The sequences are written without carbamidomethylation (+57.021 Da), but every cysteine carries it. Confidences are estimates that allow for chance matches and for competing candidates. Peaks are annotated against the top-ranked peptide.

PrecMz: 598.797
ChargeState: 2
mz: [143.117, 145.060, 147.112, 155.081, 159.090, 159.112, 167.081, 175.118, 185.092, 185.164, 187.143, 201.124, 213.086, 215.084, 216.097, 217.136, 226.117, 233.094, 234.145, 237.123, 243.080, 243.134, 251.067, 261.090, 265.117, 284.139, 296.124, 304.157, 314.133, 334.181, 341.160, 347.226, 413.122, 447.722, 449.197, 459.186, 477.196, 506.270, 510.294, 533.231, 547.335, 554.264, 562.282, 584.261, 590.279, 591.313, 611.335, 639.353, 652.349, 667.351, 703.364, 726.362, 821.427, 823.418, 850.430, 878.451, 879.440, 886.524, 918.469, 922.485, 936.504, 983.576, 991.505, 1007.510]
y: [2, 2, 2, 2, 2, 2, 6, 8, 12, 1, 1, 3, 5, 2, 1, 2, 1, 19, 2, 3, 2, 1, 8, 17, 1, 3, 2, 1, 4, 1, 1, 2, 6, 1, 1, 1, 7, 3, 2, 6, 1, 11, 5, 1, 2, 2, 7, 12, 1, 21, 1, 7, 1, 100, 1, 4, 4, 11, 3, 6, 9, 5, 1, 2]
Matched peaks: 147.112: y(1), 185.092: int. PD-CO, 201.124: int. IS, 213.086: int. PD, 233.094: a(2), 234.145: y(2), 237.123: int. TY-CO, 243.080: b(2)-H2O, 261.090: b(2), 265.117: int. TY, 296.124: int. PDT-H2O, 314.133: int. PDT, 347.226: y(3), 477.196: int. PDTY, 510.294: y(4), 590.279: parent-NH3²⁺, 611.335: y(5), 726.362: y(6), 823.418: y(7), 936.504: y(8)
Assignment: EMLPDTYISK
Match confidence: secure, 99%
Theoretical neutral mass: 1195.5795 Da | Share of listed intensity explained: 57% | Cleavages seen: 8 of 9 | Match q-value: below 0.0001 | Organism: Homo sapiens | Measured neutral mass: 1195.579 Da | Order not shown by the fragments: E1-M2

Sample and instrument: The sample originates from Homo sapiens. Conditions of this sample: material: kidney glomeruli (laser-microdissected, FFPE biopsy); clinical group: membranous nephropathy. Digestion: trypsin. Analysis was carried out on Q Exactive.